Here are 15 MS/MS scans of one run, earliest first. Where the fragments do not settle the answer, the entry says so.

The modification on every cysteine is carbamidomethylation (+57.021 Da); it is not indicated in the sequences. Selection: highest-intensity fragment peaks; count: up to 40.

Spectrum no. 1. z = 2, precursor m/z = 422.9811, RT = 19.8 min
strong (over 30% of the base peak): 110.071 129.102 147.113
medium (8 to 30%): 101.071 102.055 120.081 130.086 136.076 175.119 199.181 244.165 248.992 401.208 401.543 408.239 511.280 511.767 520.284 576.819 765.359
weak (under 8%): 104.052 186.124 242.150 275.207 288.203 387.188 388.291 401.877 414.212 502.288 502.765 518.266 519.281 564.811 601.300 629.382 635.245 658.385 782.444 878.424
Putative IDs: unassigned

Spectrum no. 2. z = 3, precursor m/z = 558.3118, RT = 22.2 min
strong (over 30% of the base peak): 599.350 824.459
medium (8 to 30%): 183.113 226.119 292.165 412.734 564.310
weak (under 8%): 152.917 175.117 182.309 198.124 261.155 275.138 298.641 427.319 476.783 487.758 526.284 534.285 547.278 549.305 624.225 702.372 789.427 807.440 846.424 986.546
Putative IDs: no confident match

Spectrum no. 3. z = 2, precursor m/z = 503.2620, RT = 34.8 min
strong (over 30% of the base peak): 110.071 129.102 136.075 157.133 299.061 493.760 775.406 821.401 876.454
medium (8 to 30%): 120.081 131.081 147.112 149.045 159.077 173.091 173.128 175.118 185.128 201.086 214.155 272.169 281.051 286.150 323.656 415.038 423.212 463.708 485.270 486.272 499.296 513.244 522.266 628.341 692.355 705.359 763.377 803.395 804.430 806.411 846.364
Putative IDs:
* AIETTDVTR, probability 60%
Fragment matches: 157.13: a2 | 821.40: y7 | 175.12: y1 | 692.36: y6 | 185.13: b2 | 803.40: y7-18

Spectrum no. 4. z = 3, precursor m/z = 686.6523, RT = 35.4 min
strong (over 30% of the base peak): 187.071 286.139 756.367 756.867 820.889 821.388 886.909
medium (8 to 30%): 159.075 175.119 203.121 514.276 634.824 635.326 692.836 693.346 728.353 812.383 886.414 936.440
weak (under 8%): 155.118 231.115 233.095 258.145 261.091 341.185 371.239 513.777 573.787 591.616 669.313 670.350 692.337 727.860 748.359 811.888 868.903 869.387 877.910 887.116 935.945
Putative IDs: no reliable match

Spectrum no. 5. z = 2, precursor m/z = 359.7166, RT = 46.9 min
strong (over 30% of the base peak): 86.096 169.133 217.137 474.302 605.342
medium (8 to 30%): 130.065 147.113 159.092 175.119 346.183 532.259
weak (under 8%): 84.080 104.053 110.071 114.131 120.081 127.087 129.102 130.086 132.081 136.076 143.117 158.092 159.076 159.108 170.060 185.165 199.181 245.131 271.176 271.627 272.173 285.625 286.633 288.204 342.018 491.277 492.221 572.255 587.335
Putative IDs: unidentified

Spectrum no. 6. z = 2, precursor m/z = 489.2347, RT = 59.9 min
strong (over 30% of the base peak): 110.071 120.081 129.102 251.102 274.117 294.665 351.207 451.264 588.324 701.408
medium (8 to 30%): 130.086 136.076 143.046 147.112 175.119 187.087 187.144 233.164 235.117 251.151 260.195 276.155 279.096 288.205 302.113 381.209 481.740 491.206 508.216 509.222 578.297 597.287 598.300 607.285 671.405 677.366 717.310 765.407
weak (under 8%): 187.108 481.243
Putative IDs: no confident match

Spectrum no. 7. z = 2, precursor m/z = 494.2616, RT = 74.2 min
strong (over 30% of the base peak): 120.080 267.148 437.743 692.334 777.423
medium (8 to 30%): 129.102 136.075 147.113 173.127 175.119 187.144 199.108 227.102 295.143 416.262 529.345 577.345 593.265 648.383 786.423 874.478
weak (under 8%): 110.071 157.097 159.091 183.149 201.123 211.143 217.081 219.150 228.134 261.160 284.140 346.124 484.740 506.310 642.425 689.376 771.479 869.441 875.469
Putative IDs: none found
Some peaks fit a peptide that may have been co-isolated: LPEAAFLAR, 2+, precursor 494.28. Ions: 175.12: y1 | 211.14: b2 | 506.31: y4 | 577.35: y5 | 648.38: y6 | 777.42: y7 | 874.48: y8

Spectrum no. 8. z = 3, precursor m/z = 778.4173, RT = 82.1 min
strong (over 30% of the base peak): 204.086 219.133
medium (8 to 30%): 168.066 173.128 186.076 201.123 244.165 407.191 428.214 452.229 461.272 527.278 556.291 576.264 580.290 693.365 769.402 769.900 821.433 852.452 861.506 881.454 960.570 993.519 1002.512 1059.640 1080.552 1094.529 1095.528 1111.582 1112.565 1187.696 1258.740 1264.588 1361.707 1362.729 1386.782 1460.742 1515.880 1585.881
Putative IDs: unassigned

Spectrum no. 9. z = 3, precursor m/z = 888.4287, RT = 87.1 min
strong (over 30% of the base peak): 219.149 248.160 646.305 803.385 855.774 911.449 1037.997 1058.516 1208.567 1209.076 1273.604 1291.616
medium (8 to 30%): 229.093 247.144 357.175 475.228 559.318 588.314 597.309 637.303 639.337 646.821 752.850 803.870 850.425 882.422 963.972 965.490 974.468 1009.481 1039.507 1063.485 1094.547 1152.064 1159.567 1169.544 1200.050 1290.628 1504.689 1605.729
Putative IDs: no reliable match
Some peaks fit a peptide that may have been co-isolated: VFNNIGADLLTGGESENKEDGLQNK, 3+, precursor 888.10. Ions: 247.14: b2 | 475.23: b4 | 559.32: y5 | 588.31: b5 | 803.39: y7 | 1504.69: y14 | 1605.73: y15

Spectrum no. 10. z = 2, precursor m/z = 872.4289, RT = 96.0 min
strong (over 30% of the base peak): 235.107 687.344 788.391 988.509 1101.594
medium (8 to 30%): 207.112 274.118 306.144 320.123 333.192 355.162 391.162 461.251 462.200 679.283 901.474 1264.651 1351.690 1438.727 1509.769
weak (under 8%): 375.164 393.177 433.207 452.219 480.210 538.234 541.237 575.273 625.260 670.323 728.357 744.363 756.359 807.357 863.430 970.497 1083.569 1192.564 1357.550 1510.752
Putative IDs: none found

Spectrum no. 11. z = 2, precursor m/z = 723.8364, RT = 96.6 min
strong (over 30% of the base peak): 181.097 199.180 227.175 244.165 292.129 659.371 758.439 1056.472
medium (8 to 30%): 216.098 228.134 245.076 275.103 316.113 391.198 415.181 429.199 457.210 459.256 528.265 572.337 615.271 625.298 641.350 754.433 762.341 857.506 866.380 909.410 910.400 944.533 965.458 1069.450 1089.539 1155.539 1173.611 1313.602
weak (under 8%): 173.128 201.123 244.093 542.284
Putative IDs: unknown

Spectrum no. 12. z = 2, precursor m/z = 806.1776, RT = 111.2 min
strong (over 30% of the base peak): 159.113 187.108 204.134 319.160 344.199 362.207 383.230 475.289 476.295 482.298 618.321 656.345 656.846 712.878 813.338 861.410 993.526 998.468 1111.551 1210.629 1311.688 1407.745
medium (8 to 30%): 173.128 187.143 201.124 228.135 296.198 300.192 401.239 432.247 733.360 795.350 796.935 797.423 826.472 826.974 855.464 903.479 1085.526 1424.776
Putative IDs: no reliable match

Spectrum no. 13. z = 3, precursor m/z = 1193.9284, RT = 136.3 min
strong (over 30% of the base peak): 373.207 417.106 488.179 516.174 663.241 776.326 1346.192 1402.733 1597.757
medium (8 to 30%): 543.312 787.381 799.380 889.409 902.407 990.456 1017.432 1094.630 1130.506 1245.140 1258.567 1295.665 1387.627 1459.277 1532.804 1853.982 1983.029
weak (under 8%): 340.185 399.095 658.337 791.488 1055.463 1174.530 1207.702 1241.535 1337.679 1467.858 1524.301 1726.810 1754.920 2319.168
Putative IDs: not identified

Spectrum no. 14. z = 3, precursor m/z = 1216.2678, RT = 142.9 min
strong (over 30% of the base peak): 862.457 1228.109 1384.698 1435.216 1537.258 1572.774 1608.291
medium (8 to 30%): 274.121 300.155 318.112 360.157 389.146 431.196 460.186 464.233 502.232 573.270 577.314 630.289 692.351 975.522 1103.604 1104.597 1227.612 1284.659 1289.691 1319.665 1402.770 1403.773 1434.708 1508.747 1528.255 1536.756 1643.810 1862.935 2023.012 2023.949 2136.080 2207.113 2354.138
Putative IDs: no reliable match

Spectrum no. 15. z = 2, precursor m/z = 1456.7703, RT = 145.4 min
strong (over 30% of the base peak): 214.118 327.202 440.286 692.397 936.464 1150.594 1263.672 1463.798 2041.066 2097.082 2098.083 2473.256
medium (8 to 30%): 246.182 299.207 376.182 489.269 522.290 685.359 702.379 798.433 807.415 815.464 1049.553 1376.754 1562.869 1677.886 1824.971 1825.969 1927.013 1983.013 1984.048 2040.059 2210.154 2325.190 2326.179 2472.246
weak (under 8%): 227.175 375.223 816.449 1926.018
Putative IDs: unidentified
Some peaks fit a peptide that may have been co-isolated: NVLIFDLGGGTFDVSILTIEDGIFEVK, 2+, precursor 1456.27. Ions: 214.12: b2 | 246.18: y2 | 327.20: b3 | 375.22: y3 | 440.29: b4 | 522.29: y4 | 692.40: y6 | 702.38: b6 | 815.46: b7 | 936.46: y8 | 1049.55: y9 | 1150.59: y10 | 1463.80: y13 | 1562.87: y14 | 1677.89: y15 | 1824.97: y16 | 1926.02: y17 | 2040.06: y19 | 2097.08: y20 | 2210.15: y21 | 2325.19: y22 | 2472.25: y23

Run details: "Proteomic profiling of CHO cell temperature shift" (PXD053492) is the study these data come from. Taxon: Cricetulus griseus. Conditions of this sample: strain: CHO-K1 (monoclonal antibody producing); material: cells; medium: SFM-II; treatment: temperature shift to 31 °C. Digestion: trypsin. Precursors were fragmented using HCD; instrument: Orbitrap Eclipse.